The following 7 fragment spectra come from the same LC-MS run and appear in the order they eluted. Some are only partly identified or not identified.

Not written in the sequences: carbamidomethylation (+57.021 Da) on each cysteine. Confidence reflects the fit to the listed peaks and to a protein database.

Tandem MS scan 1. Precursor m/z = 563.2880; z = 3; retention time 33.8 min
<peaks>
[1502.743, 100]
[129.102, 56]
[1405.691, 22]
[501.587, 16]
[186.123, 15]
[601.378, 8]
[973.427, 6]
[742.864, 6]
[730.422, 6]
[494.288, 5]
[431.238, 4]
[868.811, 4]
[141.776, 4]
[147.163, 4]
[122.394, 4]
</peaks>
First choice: GKPSSEDEKEAGGLRK, 90%
Mass error: -6.8 ppm
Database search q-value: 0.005
Measured neutral mass: 1686.842 Da
Assigned peaks:
- 601.38: y6+
- 730.42: y7+
- 494.29: y9++
- 1405.69: y13+
- 1502.74: y14+
- 501.59: y14+++
- 186.12: b2+
- 129.10: y1-H2O+
- 742.86: y14-H2O++

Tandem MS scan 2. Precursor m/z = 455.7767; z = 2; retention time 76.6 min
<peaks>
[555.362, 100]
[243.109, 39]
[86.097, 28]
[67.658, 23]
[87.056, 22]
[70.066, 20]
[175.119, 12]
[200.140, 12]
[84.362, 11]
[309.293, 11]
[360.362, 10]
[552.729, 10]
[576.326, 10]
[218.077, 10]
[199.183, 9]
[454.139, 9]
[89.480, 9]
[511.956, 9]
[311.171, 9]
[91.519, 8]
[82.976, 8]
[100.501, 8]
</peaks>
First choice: AGNIPALVR, 90%
Mass error: -0.8 ppm
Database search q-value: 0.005
Measured neutral mass: 909.539 Da
Assigned peaks:
- 175.12: y1+
- 555.36: y5+
- 243.11: b3+
- 70.07: immonium P
- 86.10: immonium L/I
- 87.06: immonium N

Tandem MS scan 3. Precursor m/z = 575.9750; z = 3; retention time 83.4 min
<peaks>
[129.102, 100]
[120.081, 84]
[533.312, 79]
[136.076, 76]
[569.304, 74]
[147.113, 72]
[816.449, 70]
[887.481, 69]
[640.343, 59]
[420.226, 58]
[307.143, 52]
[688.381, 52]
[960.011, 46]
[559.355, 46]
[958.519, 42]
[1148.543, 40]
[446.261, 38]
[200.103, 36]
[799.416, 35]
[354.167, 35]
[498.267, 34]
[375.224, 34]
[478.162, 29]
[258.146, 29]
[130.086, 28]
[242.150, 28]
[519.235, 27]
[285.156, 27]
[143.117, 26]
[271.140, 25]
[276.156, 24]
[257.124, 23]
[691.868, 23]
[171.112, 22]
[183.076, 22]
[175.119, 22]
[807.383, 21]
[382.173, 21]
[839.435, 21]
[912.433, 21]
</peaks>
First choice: LQQQAAQAAQELAVEK, 99%
Mass error: -1.5 ppm
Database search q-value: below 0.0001
Measured neutral mass: 1724.903 Da
Assigned peaks:
- 147.11: y1+
- 276.16: y2+
- 375.22: y3+
- 446.26: y4+
- 688.38: y6+
- 816.45: y7+
- 887.48: y8+
- 958.52: y9+
- 242.15: b2+
- 498.27: b4+
- 569.30: b5+
- 640.34: b6+
- 839.44: b8+
- 129.10: y1-H2O+
- 130.09: y1-NH3+
- 258.15: y2-H2O+
- 799.42: y7-NH3+
- 143.12: AV-CO internal
- 171.11: AV internal
- 200.10: QA internal
- 257.12: QQ internal
- 271.14: QAA internal

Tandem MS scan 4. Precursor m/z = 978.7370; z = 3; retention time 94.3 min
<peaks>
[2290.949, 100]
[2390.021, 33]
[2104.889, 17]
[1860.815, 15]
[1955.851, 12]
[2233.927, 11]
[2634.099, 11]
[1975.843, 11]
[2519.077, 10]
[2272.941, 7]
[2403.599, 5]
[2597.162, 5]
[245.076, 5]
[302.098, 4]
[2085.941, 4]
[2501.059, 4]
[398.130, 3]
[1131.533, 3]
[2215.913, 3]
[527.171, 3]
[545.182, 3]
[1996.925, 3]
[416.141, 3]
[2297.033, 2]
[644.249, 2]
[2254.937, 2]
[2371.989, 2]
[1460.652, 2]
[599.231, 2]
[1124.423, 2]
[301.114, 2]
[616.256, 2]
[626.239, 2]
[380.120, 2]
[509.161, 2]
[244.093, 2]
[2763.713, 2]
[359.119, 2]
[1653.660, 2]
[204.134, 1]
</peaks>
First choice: GGGEDEVGEEDEEAAEAEAEAEEAERAR, 90%
Mass error: -0.9 ppm
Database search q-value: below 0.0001
Measured neutral mass: 2933.189 Da
Assigned peaks:
- 1131.53: y10+
- 1460.65: y13+
- 1860.82: y17+
- 1975.84: y18+
- 2104.89: y19+
- 2233.93: y20+
- 2290.95: y21+
- 2390.02: y22+
- 2519.08: y23+
- 2634.10: y24+
- 301.11: b4+
- 416.14: b5+
- 545.18: b6+
- 644.25: b7+
- 2215.91: y20-H2O+
- 2272.94: y21-H2O+
- 2371.99: y22-H2O+
- 2501.06: y23-H2O+
- 398.13: b5-H2O+
- 527.17: b6-H2O+
- 626.24: b7-H2O+
- 616.26: a7+
- 244.09: GGE internal
- 245.08: ED internal
- 302.10: GED internal
- 359.12: GGED internal

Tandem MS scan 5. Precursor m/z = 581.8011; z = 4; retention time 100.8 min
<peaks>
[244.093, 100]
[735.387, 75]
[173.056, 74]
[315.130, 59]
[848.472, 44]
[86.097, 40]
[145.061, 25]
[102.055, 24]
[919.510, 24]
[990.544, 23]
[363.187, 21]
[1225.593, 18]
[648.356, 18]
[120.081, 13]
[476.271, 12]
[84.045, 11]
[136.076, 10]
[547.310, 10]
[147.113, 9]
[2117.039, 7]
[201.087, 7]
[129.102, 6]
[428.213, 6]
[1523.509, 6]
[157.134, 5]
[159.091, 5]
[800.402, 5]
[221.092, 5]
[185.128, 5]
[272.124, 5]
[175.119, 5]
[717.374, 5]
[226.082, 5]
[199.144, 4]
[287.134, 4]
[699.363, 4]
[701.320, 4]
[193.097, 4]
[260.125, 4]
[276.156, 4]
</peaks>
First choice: KPVTDCVISVPSFFTDAERR, 60%
Measured neutral mass: 2323.175 Da
Assigned peaks:
- 175.12: y1+
- 1225.59: y10+
- 701.32: b6+
- 800.40: b7+
- 84.05: immonium E-H2O
- 86.10: immonium L/I
- 102.06: immonium E
- 120.08: immonium F

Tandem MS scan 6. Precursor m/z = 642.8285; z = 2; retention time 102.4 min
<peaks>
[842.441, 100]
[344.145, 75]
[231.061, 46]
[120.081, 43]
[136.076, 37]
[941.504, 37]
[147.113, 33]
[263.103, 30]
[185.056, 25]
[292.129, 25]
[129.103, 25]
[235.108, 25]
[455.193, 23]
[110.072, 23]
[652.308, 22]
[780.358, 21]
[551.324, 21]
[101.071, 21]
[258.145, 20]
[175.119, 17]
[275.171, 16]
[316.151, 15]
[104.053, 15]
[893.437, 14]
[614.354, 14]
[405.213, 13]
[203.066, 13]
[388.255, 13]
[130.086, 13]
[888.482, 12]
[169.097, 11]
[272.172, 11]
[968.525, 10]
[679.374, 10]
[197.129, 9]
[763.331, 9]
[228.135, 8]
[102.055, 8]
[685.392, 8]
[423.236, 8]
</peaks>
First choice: DDLVYQYLQK, 99%
Mass error: +2.1 ppm
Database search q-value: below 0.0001
Measured neutral mass: 1283.642 Da
Assigned peaks:
- 147.11: y1+
- 275.17: y2+
- 388.26: y3+
- 551.32: y4+
- 679.37: y5+
- 842.44: y6+
- 941.50: y7+
- 231.06: b2+
- 344.15: b3+
- 129.10: y1-H2O+
- 130.09: y1-NH3+
- 258.15: y2-NH3+
- 203.07: a2+
- 316.15: a3+
- 292.13: YQ internal
- 405.21: QYL internal
- 455.19: YQY internal
- 101.07: immonium Q
- 136.08: immonium Y

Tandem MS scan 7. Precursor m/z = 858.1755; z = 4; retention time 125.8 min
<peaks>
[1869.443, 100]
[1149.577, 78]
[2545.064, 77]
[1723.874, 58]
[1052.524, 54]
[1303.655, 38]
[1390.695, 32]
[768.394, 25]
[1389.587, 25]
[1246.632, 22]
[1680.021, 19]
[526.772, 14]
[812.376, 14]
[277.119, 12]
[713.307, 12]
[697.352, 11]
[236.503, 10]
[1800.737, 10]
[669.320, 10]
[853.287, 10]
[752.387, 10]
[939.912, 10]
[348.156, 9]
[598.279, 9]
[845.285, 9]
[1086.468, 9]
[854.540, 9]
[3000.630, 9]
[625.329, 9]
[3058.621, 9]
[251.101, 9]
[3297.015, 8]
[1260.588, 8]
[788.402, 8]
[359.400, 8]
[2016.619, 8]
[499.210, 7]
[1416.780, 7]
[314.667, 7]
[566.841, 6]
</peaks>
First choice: SYIEGYVPSQADVAVFEAISGPPPADLCHALR, 90%
Mass error: +0.5 ppm
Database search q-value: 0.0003
Measured neutral mass: 3428.673 Da
Assigned peaks:
- 1052.52: y9+
- 526.77: y9++
- 1149.58: y10+
- 1246.63: y11+
- 1303.66: y12+
- 1390.70: y13+
- 752.39: y14++
- 251.10: b2+
- 713.31: b6+
- 812.38: b7+
- 348.16: FEA internal
- 499.21: PSQAD internal
- 598.28: PSQADV internal

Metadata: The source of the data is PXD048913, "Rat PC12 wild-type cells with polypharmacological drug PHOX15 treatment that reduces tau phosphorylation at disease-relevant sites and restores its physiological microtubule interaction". The specimen is from Rattus norvegicus. The proteins underwent trypsin digestion. Spectra were acquired on Q Exactive.